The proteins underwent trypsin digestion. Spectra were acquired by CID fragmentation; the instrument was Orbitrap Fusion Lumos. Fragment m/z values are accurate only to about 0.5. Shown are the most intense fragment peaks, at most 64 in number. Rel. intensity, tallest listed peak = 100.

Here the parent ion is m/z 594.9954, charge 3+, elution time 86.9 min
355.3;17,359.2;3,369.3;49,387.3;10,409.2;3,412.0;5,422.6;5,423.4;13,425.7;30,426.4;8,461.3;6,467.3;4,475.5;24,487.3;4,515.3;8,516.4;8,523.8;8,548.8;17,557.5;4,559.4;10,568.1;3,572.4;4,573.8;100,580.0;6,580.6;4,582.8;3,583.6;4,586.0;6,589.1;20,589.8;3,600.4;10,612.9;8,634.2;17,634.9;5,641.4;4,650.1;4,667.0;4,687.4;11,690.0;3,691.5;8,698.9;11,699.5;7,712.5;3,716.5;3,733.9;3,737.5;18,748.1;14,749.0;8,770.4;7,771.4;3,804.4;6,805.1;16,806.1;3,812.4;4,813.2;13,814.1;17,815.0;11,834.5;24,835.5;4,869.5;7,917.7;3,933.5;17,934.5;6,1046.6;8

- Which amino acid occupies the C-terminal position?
  Arginine (R).

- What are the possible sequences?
  * (+229.16)-EQLHLVM(+15.99)QGDVIR [almost certain, 99%]

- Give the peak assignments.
  y3 +VIR: 387.3
y5 +GD: 559.4
y6 +Q: 687.4
y7 +M(+15.99): 834.5
y8 +V: 933.5
y8(2+): 467.3
y9 +L: 1046.6
y9(2+): 523.8
b1 +(+229.16)-E: 359.2
b2 +Q: 487.3
b3 +L: 600.4
b4 +H: 737.5
b5(2+) +L: 425.7
b6(2+) +V: 475.5
b7(2+) +M(+15.99): 548.8
b8(2+) +Q: 612.9
b9(2+) +G: 641.4
b10(2+) +D: 698.9
b12(2+) +VI: 805.1
a3: 572.4
y3-H2O or b4(2+): 369.3
precursor-H2O(3+): 589.1
y7 13C: 835.5
y8 13C: 934.5

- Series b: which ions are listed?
  b1, b2, b3, b4, b5, b6, b7, b8, b9, b10 and b12.